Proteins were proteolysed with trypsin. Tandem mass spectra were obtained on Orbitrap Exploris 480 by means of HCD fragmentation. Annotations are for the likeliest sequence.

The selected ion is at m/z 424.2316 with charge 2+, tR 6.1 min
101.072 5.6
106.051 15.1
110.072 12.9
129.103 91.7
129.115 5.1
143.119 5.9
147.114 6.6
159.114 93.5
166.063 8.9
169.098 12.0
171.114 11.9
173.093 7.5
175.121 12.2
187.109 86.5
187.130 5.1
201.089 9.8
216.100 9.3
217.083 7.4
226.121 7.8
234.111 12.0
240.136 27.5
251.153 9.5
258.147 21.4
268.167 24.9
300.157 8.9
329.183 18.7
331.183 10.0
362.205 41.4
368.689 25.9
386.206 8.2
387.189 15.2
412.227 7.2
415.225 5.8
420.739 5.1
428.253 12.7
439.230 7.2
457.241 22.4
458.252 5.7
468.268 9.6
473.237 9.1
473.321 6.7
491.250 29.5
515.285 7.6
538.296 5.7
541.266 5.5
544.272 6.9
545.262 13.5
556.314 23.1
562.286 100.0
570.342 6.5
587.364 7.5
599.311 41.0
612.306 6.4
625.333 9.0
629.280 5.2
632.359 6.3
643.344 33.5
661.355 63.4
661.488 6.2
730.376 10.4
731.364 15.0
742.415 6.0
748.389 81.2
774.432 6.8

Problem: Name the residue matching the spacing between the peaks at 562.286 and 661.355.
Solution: The peaks are 99.069 apart, matching valine (V) with residue mass 99.068.

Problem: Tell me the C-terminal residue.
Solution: Serine (S).

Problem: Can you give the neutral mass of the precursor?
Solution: 846.449 Da; that is (m/z − 1.00728) times 2.

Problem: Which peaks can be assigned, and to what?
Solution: y1 +S (106.05), y2 +Q (234.11), y3 +K (362.21), y4 +E (491.25), y5 +A (562.29), y6 +V (661.36), y6++ (331.18), y7 +S (748.39), b2 +VS (187.11), b7 (742.42), y2-H2O (216.10), y2-NH3 (217.08), y4-H2O (473.24), y5-H2O (544.27), y5-NH3 (545.26), y6-H2O (643.34), y7-H2O (730.38), y7-NH3 (731.36), b2-H2O (169.10), b3-H2O (268.17), a2 (159.11), p-H2O++ (415.23), int VA-CO (143.12), int VA (171.11), int AE-CO (173.09), int AE (201.09), int EK-H2O (240.14), int EK (258.15), int VAE (300.16), int AEK (329.18), int EKQ (386.21), int SVAE (387.19), int VAEK (428.25), int AEKQ (457.24), imm. Q (101.07)

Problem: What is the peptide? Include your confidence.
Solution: VSVAEKQS (very strong, 99%)

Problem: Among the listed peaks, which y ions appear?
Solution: y1, y2, y3, y4, y5, y6 and y7.

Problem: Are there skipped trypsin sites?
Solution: 1 left uncut: after K6.